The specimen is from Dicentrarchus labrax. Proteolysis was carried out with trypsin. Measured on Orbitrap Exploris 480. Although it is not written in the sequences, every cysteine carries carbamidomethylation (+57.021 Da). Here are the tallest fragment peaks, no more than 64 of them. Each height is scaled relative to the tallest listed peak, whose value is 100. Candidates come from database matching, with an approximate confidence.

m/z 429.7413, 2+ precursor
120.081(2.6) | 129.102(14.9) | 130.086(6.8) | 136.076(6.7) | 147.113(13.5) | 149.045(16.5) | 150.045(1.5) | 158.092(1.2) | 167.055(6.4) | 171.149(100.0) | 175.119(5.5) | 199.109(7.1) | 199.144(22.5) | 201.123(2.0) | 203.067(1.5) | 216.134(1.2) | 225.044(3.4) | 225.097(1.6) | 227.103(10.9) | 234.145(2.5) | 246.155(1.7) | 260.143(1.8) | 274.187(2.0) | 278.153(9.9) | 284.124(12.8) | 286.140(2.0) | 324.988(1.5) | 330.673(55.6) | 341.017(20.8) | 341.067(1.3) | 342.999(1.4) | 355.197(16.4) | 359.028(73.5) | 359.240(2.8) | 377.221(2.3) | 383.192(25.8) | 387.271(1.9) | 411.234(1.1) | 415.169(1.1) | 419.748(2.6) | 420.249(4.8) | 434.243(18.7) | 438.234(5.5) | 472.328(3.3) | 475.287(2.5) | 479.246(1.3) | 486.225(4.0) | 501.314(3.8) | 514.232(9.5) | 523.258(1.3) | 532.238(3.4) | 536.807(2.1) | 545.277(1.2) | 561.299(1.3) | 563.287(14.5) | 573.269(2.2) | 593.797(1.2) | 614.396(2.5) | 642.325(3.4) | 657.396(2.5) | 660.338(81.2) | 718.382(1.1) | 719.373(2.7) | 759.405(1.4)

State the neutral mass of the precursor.
The neutral mass is 857.468 Da, from (m/z − 1.00728) × 2.

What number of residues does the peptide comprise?
Number of residues: 8.

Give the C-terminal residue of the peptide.
The residue is lysine (K).

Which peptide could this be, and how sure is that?
VVPEGVMK (firm, 99%)

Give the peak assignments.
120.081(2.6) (unknown) | 129.102(14.9) (y1-H2O+) | 130.086(6.8) (y1-NH3+) | 136.076(6.7) (unknown) | 147.113(13.5) (y1+) | 149.045(16.5) (unknown) | 150.045(1.5) (unknown) | 158.092(1.2) (unknown) | 167.055(6.4) (unknown) | 171.149(100.0) (a2+) | 175.119(5.5) (unknown) | 199.109(7.1) (int PE-CO) | 199.144(22.5) (b2+) | 201.123(2.0) (unknown) | 203.067(1.5) (unknown) | 216.134(1.2) (unknown) | 225.044(3.4) (unknown) | 225.097(1.6) (unknown) | 227.103(10.9) (int PE) | 234.145(2.5) (unknown) | 246.155(1.7) (unknown) | 260.143(1.8) (y2-H2O+) | 274.187(2.0) (unknown) | 278.153(9.9) (y2+) | 284.124(12.8) (int PEG) | 286.140(2.0) (int EGV) | 324.988(1.5) (unknown) | 330.673(55.6) (y6++) | 341.017(20.8) (unknown) | 341.067(1.3) (unknown) | 342.999(1.4) (unknown) | 355.197(16.4) (unknown) | 359.028(73.5) (unknown) | 359.240(2.8) (unknown) | 377.221(2.3) (y3+) | 383.192(25.8) (int VPEG) | 387.271(1.9) (unknown) | 411.234(1.1) (unknown) | 415.169(1.1) (unknown) | 419.748(2.6) (unknown) | 420.249(4.8) (unknown) | 434.243(18.7) (y4+) | 438.234(5.5) (unknown) | 472.328(3.3) (unknown) | 475.287(2.5) (unknown) | 479.246(1.3) (unknown) | 486.225(4.0) (unknown) | 501.314(3.8) (unknown) | 514.232(9.5) (int PEGVM) | 523.258(1.3) (unknown) | 532.238(3.4) (unknown) | 536.807(2.1) (unknown) | 545.277(1.2) (y5-H2O+) | 561.299(1.3) (unknown) | 563.287(14.5) (y5+) | 573.269(2.2) (unknown) | 593.797(1.2) (unknown) | 614.396(2.5) (unknown) | 642.325(3.4) (y6-H2O+) | 657.396(2.5) (unknown) | 660.338(81.2) (y6+) | 718.382(1.1) (unknown) | 719.373(2.7) (unknown) | 759.405(1.4) (y7+)

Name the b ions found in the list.
b2.

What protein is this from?
Complement component 5 (A0A8P4K0Z8), residues 971 to 978; it is shared, with other genes numbering 2.

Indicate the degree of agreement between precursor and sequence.
Since the calculated m/z is 429.7413, the error works out to 0.0 ppm.